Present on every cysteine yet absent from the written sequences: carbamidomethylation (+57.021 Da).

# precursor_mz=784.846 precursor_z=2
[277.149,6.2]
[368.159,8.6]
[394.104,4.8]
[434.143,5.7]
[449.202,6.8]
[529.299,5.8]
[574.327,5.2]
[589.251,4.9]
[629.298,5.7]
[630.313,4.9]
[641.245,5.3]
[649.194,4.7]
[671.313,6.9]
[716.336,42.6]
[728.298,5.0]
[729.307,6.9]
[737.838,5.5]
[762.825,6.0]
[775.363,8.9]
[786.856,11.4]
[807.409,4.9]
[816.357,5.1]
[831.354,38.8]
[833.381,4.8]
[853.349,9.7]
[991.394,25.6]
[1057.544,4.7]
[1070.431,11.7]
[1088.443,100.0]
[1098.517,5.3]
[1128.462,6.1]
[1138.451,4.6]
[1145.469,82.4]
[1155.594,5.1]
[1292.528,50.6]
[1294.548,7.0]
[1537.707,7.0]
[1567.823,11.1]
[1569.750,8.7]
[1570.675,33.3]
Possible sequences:
- LYFGPCN[Deamidated]SYQYR: 99%
Elemental formula: C72H97N17O21S | Calculated mass: 1567.6766 Da | Bond coverage: 8 of 11 | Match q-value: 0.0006 | Species: Mus musculus | Observed mass: 1567.677 Da
Peak annotations: 277.149 -> b2+ | 368.159 -> int YFG | 629.298 -> y4+ | 716.336 -> y5+ | 728.298 -> y11++ | 831.354 -> y6+ | 853.349 -> b7+ | 991.394 -> y7+ | 1070.431 -> y8-H2O+ | 1088.443 -> y8+ | 1145.469 -> y9+ | 1292.528 -> y10+

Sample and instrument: The material is from Mus musculus. Experimental condition: material: sperm from caudal epididymis; time: 8 weeks old; multiplexed genotypes: Tmem232 knockout and wild type. Digest: trypsin. These spectra were measured on timsTOF Pro. The peak lists were processed by MaxQuant, which moves fragments of known charge to their 1+ m/z.